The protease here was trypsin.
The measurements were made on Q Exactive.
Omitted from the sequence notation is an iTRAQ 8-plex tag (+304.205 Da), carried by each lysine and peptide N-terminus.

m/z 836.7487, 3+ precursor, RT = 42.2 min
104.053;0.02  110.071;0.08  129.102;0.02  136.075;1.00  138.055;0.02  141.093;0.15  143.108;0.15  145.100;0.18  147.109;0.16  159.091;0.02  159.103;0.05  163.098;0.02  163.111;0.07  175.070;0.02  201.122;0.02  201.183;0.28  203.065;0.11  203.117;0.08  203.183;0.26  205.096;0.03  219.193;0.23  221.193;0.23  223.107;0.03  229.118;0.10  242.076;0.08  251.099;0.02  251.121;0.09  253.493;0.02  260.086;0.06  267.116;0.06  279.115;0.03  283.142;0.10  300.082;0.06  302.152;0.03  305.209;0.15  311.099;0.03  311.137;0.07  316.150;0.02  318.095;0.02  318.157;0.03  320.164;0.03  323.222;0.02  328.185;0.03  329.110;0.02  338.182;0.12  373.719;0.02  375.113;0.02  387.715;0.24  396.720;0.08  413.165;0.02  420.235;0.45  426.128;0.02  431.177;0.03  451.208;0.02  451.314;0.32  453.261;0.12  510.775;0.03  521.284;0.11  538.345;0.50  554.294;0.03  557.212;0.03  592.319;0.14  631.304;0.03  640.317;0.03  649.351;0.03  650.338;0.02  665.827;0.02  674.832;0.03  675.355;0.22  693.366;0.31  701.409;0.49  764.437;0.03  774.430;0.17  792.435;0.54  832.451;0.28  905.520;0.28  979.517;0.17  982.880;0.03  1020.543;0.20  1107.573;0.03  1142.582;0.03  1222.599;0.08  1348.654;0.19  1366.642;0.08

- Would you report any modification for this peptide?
  Yes, it is modified: deamidation on N1.

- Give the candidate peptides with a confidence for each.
  1. N(deam)TATVLDSDGSYFMYSK: confident, 99%

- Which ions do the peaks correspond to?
  immonium M = 104.053, immonium Y = 136.075, internal DS-CO = 175.070, internal TV = 201.122, internal DS = 203.065, internal SY-CO = 223.107, internal LD = 229.118, internal SDG-H2O = 242.076, internal SY = 251.099, internal FM-CO = 251.121, internal SDG = 260.086, internal FM = 279.115, internal YF-CO = 283.142, cleaved tag = 305.209, internal YF = 311.137, internal LDS = 316.150, internal VLD = 328.185, internal DSDG = 375.113, b1 = 420.235, y1 = 451.314, b2 = 521.284, y2 = 538.345, b3 = 592.319, b4-H2O = 675.355, b4 = 693.366, y3 = 701.409, a5 = 764.437, b5-H2O = 774.430, b5 = 792.435, y4 = 832.451, b6 = 905.520, y5 = 979.517, b7 = 1020.543, b8 = 1107.573, y6 = 1142.582, b9 = 1222.599, b11-H2O = 1348.654, b11 = 1366.642

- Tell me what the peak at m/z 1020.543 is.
  At m/z 1020.543: b7, corresponding to the first 7 residues (NTATVLD), charge 1+.